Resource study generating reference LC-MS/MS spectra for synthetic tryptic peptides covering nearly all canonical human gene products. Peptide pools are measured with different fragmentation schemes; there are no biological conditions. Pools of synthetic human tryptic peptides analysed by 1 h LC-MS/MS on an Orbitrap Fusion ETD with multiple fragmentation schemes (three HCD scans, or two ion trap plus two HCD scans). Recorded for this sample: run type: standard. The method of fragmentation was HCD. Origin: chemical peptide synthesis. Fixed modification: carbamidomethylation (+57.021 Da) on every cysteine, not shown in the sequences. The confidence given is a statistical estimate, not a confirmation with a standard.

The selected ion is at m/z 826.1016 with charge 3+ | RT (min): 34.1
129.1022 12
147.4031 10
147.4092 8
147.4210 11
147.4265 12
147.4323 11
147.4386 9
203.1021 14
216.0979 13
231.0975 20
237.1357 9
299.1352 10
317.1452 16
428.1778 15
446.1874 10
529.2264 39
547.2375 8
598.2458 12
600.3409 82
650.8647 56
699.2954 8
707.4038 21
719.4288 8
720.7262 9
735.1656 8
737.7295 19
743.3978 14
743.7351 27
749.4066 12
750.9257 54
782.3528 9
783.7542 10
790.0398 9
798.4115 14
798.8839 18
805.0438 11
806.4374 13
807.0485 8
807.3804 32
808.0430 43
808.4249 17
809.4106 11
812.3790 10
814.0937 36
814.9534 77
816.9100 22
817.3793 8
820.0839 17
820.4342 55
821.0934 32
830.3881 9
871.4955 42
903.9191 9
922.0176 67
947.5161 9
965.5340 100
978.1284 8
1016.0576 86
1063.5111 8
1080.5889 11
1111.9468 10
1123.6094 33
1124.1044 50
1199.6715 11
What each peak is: y11+ = 1199.6715, y11++ = 600.3409, y12++ +T = 650.8647, y13++ +L = 707.4038, y14++ +S = 750.9257, y15++ +Q = 814.9534, y16++ +L = 871.4955, y17++ +T = 922.0176, y18++ +S = 965.5340, y19++ +T = 1016.0576, y21++ +SQ = 1123.6094, y21+++ = 749.4066, b2+ +ET = 231.0975, b4+ +SQ = 446.1874, b5+ +T = 547.2375, y1-H2O+ = 129.1022, y15-NH3++ = 806.4374, b4-H2O+ = 428.1778, b5-H2O+ = 529.2264, b8-H2O+ = 830.3881, a2+ = 203.1021, parent-NH3+++ = 820.4342, internal SQ = 216.0979, internal TSQ-H2O = 299.1352, internal TSQ = 317.1452, y21++ isotope = 1124.1044
Best candidate: ETSQTSTLQSLTPQSSVRTSPIK (prob. 90%)
Theoretical neutral mass: 2475.2817 Da | Bond coverage: 10 of 22 | Order taken from the database: E1-T2, S3-Q4, P13-K23